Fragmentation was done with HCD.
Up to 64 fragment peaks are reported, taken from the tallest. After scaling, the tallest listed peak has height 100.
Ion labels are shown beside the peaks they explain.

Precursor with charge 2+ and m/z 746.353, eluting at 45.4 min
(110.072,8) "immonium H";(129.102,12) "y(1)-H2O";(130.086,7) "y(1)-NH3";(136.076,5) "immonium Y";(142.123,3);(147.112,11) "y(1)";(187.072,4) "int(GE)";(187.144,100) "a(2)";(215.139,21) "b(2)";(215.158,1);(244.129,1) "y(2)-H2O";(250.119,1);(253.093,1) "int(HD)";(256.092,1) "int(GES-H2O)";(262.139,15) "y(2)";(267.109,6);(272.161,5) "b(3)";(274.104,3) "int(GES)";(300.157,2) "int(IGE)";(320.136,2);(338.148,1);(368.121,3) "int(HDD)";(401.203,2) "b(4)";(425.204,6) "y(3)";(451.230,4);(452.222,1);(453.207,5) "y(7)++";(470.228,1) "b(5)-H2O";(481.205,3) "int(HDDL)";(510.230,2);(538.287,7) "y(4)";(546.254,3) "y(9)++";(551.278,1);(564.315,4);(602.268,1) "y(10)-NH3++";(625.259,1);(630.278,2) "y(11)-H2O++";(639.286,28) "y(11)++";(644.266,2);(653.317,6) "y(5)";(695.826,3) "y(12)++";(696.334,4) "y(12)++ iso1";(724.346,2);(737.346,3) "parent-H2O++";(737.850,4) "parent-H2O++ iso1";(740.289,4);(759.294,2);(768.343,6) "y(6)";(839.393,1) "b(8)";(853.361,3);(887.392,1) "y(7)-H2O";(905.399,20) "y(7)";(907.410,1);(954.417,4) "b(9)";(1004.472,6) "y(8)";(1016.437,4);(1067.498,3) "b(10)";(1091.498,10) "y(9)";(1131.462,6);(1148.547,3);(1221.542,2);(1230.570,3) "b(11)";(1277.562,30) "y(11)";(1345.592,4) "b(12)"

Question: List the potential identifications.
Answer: TIGESVHDDLYDK (confidence 99%)

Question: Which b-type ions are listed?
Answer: b2, b3, b4, b8, b9, b10, b11 and b12.